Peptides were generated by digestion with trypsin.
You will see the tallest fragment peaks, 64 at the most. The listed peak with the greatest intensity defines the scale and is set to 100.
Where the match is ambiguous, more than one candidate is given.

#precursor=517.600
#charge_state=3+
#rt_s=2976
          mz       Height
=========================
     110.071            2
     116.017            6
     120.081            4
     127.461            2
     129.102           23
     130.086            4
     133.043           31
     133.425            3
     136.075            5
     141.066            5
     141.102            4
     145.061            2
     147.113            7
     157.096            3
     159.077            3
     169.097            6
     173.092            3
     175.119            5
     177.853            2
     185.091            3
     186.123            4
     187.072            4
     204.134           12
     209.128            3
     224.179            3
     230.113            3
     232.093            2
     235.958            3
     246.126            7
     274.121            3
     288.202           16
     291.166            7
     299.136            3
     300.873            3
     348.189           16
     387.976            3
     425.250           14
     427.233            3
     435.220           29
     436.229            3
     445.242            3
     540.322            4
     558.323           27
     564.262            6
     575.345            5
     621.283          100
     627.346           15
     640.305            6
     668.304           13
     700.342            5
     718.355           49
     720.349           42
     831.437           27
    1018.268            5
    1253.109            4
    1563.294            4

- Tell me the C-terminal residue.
  Lysine, K.

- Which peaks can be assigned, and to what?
  - 147.113: y1 +K
- 204.134: y2 +G
- 291.166: y3 +S
- 348.189: y4 +G
- 435.220: y5 +S
- 564.262: y6 +E
- 621.283: y7 +G
- 720.349: y8 +V
- 445.242: b4
- 558.323: b5 +L
- 718.355: b6 +C(+57.02)
- 831.437: b7 +I
- 129.102: y1-H2O
- 130.086: y1-NH3
- 186.123: y2-H2O
- 274.121: y6-NH3^2
- 427.233: b4-H2O
- 700.342: b6-H2O
- 145.061: int. SG
- 157.096: int. VG
- 159.077: int. GE-CO
- 187.072: int. GE
- 230.113: int. QT
- 232.093: int. SGS
- 133.043: imm. C(cam)

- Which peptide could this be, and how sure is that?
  {"KSQTLC(+57.02)IVGESGSGK": "99%"}

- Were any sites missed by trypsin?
  The count is 1, after K1.

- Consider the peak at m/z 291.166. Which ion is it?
  m/z 291.166 = y3; the last 3 residues (SGK), charge 1+.

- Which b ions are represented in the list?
  b4, b5, b6 and b7.